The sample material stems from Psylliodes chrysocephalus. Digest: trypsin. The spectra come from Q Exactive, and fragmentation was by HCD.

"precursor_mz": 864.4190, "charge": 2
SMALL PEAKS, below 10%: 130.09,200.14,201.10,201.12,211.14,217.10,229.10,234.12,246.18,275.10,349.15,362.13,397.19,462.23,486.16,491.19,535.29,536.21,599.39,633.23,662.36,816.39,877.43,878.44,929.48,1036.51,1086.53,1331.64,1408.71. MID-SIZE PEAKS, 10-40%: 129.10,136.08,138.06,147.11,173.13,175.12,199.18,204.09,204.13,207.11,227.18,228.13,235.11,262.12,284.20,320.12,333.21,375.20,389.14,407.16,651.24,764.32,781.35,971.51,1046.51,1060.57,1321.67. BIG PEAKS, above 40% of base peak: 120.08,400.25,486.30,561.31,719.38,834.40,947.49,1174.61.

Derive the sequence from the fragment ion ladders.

Taking the precursor at m/z 864.4190 with its charge of 2+, we get a neutral mass of 1726.823 Da.

The y-ion series, read from the C-terminus, with a start of 19.018 (water plus a proton):
y1 147.11: +128.09 = K
y2 246.18: +99.07 = V
y3 333.21: +87.03 = S
y5 561.31: +228.10 = a gap (could be D + L/I, or E + V, or M + P, or N + N, in either order)
y6 662.36: +101.05 = T
y7 719.38: +57.02 = G
y8 834.40: +115.02 = D
y9 947.49: +113.09 = L/I
y10 1060.57: +113.08 = L/I
y11 1174.61: +114.04 = N
y12 1321.67: +147.06 = F
y13 1408.71: +87.04 = S
Intact peptide (MH+) less the final y ion: 319.12 = residues left unassigned

b series | from N-terminus | start H+ (1.007):
b 320.12: +319.11 = residues left unassigned
b 407.16: +87.04 = S
b 781.35: +374.19 = residues left unassigned

Partial sequence: <319.11>SFNLLDGT<228.10>SVK. L stands for leucine or isoleucine, which have the same mass.

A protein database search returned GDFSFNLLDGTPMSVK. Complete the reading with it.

319.11 = GDF (calculated 319.117)
228.10 = PM (calculated 228.093)
The peptide's calculated mass is 1726.824 Da.

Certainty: high, 99%
Peak identities: imm(F) (120.08) | y1-18 (129.10) | y1-17 (130.09) | y1 (147.11) | int(LL-28) (199.18) | int(NL-28) (200.14) | int(PM-28) (201.10) | int(FS-28) (207.11) | int(FS-18) (217.10) | int(LL) (227.18) | int(NL) (228.13) | int(PM) (229.10) | int(FN-28) (234.12) | int(FS) (235.11) | y2 (246.18) | int(FN) (262.12) | b3 (320.12) | y3 (333.21) | int(SFN) (349.15) | int(FNL) (375.20) | b4-18 (389.14) | b4 (407.16) | int(SFNL) (462.23) | b5-18 (536.21) | y5 (561.31) | b6-17 (651.24) | y6 (662.36) | y7 (719.38) | b7-17 (764.32) | b7 (781.35) | y8-18 (816.39) | y8 (834.40) | y9-18 (929.48) | y9 (947.49) | y10 (1060.57) | y11 (1174.61) | y12 (1321.67) | y13 (1408.71)